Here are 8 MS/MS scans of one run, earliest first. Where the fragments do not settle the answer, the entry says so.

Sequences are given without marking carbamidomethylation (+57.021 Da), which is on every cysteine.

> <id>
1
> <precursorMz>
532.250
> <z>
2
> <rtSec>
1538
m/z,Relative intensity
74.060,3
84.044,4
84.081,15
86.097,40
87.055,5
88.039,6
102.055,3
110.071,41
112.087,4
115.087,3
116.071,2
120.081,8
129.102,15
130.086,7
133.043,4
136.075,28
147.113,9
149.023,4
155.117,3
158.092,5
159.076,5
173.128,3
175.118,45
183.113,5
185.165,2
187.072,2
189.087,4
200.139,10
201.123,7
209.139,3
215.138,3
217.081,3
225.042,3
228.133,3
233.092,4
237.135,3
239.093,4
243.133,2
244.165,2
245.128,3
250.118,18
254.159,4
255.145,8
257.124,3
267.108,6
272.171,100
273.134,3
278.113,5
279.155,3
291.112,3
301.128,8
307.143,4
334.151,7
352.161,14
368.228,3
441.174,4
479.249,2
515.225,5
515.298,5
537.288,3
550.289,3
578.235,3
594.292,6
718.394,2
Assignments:
175.118  y1
272.171  y2
278.113  b2
441.174  b3
578.235  b4
158.092  y1-NH3
254.159  y2-H2O
255.145  y2-NH3
87.055  a1
250.118  a2
209.139  int(HV-CO)
237.135  int(HV)
273.134  int(YH-CO)
301.128  int(YH)
352.161  int(HVD)
515.225  int(YHVD)
88.039  imm(D)
110.071  imm(H)
112.087  imm(R-NH3)
136.075  imm(Y)
Best hit: NYYHVDPR
ID confidence: very likely
Modifications: none; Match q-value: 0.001; Residues whose order the peaks leave open: N1-Y2, V5-D6

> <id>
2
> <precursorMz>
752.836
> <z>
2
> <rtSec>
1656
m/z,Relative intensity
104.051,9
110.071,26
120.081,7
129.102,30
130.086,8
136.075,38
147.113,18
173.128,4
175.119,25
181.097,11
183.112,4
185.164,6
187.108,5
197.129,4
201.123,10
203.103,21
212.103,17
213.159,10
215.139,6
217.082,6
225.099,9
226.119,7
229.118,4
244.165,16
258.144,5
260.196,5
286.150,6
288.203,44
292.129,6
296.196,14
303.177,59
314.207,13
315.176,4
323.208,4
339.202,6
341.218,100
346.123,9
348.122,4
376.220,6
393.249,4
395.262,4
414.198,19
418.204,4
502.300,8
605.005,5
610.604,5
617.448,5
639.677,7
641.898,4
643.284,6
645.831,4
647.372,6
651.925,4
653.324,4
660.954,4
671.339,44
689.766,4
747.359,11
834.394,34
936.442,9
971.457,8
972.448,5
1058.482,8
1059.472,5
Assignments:
175.119  y1
303.177  y2
418.204  y3
747.359  y6
834.394  y7
971.457  y8
1058.482  y9
187.108  b2
286.150  y2-NH3
348.122  int(SME)
104.051  imm(M)
110.071  imm(H)
Best hit: VSMESHSSLEDQR
ID confidence: near certain
Modifications: none; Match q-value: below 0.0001; Residues whose order the peaks leave open: V1-S2, M3-E4, S8-E10

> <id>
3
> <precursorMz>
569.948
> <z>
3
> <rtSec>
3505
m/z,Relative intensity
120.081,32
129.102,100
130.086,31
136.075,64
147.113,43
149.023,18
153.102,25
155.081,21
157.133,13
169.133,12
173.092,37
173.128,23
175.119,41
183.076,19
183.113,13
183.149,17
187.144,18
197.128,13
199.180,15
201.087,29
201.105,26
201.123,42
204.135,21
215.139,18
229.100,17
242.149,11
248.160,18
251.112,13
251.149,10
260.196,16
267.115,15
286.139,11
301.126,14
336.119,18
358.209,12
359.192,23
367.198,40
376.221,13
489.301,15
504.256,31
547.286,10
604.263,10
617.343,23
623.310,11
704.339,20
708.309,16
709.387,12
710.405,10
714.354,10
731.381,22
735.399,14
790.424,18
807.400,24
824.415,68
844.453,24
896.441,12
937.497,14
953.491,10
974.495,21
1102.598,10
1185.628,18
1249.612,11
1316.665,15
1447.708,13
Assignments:
147.113  y1
204.135  y2
367.198  y3
504.256  y4
617.343  y5
974.495  y8
1102.598  y9
197.128  b2
129.102  y1-H2O
130.086  y1-NH3
1185.628  y10-CH4SO
1316.665  y11-CH4SO
1447.708  y12-CH4SO
169.133  a2
136.075  imm(Y)
Best hit: VPMMM(ox)KEEVLHYGK
ID confidence: likely
Competing matches: VPM(ox)MMKEEVLHYGK (long shot); VPMM(ox)MKEEVLHYGK (long shot)
Probably co-isolated: EALDGYLQTK, charge 2, m/z 569.29; its peaks: b2 201.087, y2 248.160, y3 376.221, y4 489.301, y6 709.387, y7 824.415, y8 937.497

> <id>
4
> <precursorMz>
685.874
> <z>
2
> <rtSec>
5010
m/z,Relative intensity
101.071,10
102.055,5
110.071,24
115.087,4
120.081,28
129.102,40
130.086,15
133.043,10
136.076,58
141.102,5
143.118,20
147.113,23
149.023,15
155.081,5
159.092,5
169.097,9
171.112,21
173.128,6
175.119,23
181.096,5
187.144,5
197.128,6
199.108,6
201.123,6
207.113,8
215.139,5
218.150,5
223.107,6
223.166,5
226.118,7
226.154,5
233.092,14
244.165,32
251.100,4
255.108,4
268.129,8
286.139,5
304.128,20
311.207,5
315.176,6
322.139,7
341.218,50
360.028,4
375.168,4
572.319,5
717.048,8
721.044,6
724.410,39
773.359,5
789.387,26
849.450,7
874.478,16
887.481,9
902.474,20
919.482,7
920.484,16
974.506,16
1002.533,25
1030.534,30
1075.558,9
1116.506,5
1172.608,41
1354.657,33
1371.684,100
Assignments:
147.113  y1
244.165  y2
341.218  y3
789.387  b7
902.474  b8
1030.534  b9
129.102  y1-H2O
130.086  y1-NH3
226.154  y2-H2O
255.108  b2-NH3
874.478  a8
1002.533  a9
101.071  imm(Q)
102.055  imm(E)
120.081  imm(F)
Best hit: DRFEALGIQPPK
ID confidence: very likely
Modifications: none; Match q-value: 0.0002; Residues whose order the peaks leave open: D1-G7

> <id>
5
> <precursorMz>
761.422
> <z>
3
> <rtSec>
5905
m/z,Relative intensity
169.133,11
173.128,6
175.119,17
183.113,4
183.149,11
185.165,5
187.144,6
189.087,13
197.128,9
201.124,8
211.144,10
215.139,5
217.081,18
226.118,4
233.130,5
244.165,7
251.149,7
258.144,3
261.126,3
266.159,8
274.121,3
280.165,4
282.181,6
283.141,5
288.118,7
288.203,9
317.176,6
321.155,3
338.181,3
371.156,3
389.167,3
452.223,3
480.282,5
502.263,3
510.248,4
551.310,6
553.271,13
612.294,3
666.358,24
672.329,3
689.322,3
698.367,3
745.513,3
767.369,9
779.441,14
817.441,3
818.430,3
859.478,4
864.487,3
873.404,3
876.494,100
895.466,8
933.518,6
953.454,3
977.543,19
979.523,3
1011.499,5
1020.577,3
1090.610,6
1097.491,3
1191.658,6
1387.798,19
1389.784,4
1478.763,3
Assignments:
175.119  y1
338.181  y2
452.223  y3
553.271  y4
666.358  y5
779.441  y6
876.494  y7
977.543  y8
1090.610  y9
1191.658  y10
1387.798  y12
217.081  b2
288.118  b3
389.167  b4
767.369  b7
895.466  b8
321.155  y2-NH3
859.478  y7-NH3
371.156  b4-H2O
612.294  b6-H2O
189.087  a2
169.133  int(PV-CO)
173.128  int(VT-CO)
183.113  int(VT-H2O)
183.149  int(PL-CO)
187.144  int(TL-CO)
197.128  int(PV)
201.124  int(VT)
211.144  int(PL)
215.139  int(TL)
251.149  int(LH)
266.159  int(HK)
Best hit: SEATQLHKPVTLTPLLTNYR
ID confidence: near certain
Modifications: none; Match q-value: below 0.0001; Residues whose order the peaks leave open: S1-E2, Q5-H7, P9-V10

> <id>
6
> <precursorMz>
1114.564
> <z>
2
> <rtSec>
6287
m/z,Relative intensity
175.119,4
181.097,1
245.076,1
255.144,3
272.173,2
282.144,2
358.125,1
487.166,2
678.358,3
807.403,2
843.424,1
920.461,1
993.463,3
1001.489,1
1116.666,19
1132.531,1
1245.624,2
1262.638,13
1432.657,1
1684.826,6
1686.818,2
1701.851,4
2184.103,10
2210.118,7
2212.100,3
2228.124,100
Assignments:
175.119  y1
272.173  y2
678.358  y6
807.403  y7
993.463  y9
1262.638  y11
1701.851  y15
255.144  y2-NH3
1132.531  y10-NH3
1245.624  y11-NH3
1684.826  y15-NH3
2228.124  p
Best hit: GGLPTTPINDLRGEEAATYPR
ID confidence: very likely
Modifications: none; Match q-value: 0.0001; Residues whose order the peaks leave open: G1-T6, P7-D10, L11-R12, G13-E14, A16-Y19

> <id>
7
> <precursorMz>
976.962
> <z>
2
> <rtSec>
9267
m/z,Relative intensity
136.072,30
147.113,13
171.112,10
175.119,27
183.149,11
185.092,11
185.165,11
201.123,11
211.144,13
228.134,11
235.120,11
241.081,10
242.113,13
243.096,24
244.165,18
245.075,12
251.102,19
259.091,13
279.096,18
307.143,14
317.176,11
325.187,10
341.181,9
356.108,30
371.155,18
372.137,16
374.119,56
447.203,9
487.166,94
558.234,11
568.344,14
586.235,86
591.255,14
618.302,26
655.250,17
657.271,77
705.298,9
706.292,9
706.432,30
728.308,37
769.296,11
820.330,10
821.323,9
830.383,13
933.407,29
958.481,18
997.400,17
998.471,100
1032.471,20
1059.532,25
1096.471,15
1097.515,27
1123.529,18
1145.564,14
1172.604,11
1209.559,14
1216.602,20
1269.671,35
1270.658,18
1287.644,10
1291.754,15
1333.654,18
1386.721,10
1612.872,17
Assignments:
175.119  y1
618.302  y6
830.383  y8
998.471  y10
Best hit: (pyro)-QGFLGPGTDVPAPDMGTGPR
ID confidence: toss-up

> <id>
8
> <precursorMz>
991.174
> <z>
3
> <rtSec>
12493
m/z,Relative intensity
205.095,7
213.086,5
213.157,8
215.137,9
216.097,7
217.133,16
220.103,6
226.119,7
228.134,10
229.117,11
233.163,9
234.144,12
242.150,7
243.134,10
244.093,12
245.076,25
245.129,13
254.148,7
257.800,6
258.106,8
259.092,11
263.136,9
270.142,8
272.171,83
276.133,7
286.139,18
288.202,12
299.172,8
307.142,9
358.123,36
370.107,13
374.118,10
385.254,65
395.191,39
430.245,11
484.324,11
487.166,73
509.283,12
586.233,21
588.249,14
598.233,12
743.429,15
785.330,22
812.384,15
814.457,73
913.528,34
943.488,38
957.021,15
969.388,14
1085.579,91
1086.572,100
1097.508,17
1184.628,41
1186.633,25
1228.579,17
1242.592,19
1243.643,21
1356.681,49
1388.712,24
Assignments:
272.171  y2
385.254  y3
484.324  y4
743.429  y6
814.457  y7
913.528  y8
1085.579  y10
1184.628  y11
1388.712  y13
1242.592  b12
395.191  b4-H2O
812.384  b16-NH3++
286.139  int(VEG)
430.245  int(PFGK)
Best hit: (pyro)-QVTTPFGKPSDTLVEGFVGDVACVVLPR
ID confidence: very likely
Modifications: cyclisation to pyroglutamate on the N-terminus; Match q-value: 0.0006; Residues whose order the peaks leave open: Q1-T12, L13-E15, G16-F17, G19-D20, C23-V24, P27-R28

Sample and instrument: Sample source (organism): Schistosoma mansoni. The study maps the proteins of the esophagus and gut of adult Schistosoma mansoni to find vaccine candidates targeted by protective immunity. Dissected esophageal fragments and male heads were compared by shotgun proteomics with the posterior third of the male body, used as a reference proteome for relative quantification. Conditions of this sample: material: male head; time: adult, 45 days after mouse infection; sex: male. Proteins were digested with trypsin.